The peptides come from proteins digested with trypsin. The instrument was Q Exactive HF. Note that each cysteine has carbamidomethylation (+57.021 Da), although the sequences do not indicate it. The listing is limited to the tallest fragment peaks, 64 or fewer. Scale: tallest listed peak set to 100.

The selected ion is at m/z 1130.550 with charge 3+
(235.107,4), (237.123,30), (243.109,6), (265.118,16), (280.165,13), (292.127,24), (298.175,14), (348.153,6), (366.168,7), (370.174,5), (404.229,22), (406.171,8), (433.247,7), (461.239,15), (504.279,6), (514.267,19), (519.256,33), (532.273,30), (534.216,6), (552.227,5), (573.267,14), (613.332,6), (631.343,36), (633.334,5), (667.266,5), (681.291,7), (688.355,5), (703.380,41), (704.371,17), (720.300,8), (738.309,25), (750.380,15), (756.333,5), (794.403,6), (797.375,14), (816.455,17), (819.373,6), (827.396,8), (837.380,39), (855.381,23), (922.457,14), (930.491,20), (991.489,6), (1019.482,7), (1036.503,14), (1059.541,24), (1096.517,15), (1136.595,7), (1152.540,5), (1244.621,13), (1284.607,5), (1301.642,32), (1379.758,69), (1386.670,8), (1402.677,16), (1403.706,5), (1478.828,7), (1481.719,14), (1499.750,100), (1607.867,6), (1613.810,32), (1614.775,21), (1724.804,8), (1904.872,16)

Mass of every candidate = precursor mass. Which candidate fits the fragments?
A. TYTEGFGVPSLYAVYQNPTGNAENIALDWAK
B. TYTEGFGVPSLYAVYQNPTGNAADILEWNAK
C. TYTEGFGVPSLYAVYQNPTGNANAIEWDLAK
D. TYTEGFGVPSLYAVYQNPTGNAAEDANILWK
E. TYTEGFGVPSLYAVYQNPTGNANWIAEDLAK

A. A count of matched b and y ions gives 19 for A, 14 for B, 14 for C, 14 for D and 14 for E.

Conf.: almost certain
Annotated peaks:
internal YA 235.11
a2 237.12
internal QN 243.11
b2 265.12
internal PSL-H2O 280.17
internal YQ 292.13
internal PSL 298.18
b3-H2O 348.15
b3 366.17
internal NPTG 370.17
y3 404.23
internal YQN 406.17
internal PSLY 461.24
y4 519.26
internal PSLYA 532.27
b5-H2O 534.22
b5 552.23
internal PSLYAV 631.34
b6-H2O 681.29
y6 703.38
b7-H2O 738.31
y14++ 750.38
b7 756.33
y7 816.46
a8 827.40
b8-H2O 837.38
b8 855.38
y8 930.49
y9 1059.54
b11 1152.54
y11 1244.62
y12-NH3 1284.61
y12 1301.64
b13 1386.67
y13 1402.68
y14-H2O 1481.72
y14 1499.75
y15 1613.81
y16-NH3 1724.80